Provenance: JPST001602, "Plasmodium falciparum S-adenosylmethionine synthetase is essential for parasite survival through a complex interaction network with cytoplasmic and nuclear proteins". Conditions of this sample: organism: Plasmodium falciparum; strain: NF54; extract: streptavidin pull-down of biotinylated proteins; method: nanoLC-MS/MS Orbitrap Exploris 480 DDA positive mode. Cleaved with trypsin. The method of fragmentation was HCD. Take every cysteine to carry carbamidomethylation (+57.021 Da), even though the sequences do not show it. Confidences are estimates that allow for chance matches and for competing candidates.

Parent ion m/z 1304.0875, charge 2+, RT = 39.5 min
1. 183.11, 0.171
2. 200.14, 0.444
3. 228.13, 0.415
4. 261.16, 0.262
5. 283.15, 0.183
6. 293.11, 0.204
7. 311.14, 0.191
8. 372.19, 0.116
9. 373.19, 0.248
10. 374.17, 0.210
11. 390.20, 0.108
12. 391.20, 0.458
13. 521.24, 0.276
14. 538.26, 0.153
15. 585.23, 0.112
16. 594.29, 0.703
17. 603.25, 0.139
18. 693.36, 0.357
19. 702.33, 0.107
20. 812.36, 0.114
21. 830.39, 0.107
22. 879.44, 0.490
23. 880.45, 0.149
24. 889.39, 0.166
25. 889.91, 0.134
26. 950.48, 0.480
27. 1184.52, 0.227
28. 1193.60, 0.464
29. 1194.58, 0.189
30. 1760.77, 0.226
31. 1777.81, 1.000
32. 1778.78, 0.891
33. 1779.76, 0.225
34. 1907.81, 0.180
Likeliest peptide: QVYFYEPGSNNDGWAWVGFENK [high]
PTMs: none
Chemical formula: C122H159N29O36
Calculated mass: 2606.1503 Da
Intensity explained: 74%
Backbone bonds with an ion: 12 of 21
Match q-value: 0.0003
Observed mass: 2606.160 Da
Order taken from the database: Q1-V2, Y5-E6, P7-G8, S9-D12, G13-W14, G18-F19, N21-K22
Interpreted peaks:
mz,ion
200.14,a2
228.13,b2
261.16,y2
293.11,internal-YE
311.14,internal-YF
372.19,y3-H2O
373.19,b3-H2O
374.17,b3-NH3
390.20,y3
391.20,b3
521.24,b4-NH3
538.26,b4
585.23,internal-PGSNND
594.29,y5
693.36,y6
812.36,y14++
830.39,b6
879.44,y7
889.39,y16++
950.48,y8
1193.60,y10
1760.77,y16-NH3
1777.81,y16